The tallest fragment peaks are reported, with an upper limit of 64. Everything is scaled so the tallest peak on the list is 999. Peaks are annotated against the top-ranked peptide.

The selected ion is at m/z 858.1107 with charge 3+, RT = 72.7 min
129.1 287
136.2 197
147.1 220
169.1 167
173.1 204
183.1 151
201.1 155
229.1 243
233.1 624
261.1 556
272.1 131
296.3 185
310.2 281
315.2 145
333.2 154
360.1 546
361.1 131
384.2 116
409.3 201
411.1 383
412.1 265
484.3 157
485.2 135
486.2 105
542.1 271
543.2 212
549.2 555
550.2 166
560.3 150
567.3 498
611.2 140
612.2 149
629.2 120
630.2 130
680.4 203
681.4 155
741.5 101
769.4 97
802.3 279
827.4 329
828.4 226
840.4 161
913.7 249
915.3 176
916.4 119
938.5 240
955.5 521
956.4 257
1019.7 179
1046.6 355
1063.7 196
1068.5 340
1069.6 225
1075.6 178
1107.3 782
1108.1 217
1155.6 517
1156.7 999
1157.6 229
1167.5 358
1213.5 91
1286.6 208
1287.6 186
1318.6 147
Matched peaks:
- y1+, 147.1
- y3+, 333.2
- y5+, 560.3
- y9+, 1046.6
- y12+, 1318.6
- y16++, 913.7
- y19++, 1063.7
- y20++, 1107.3
- y21++, 1156.7
- b2+, 261.1
- b3+, 360.1
- y1-H2O+, 129.1
- y2-NH3+, 229.1
- y3-H2O+, 315.2
- b6-H2O+, 630.2
- a2+, 233.1
- y22++ or b22++, 1213.5
- b3+ isotope, 361.1
First choice: M(+15.99)LVSSNVTMQFGSKPLFENISVK
Reliability: 0.99
Calculated mass: 2571.3077 Da; Precursor error: +1.0 ppm; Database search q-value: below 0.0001; Measured neutral mass: 2571.310 Da

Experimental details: Digestion enzyme: trypsin. Instrument: Orbitrap Fusion (fragmentation by HCD). Fragment tolerance: 0.5 m/z.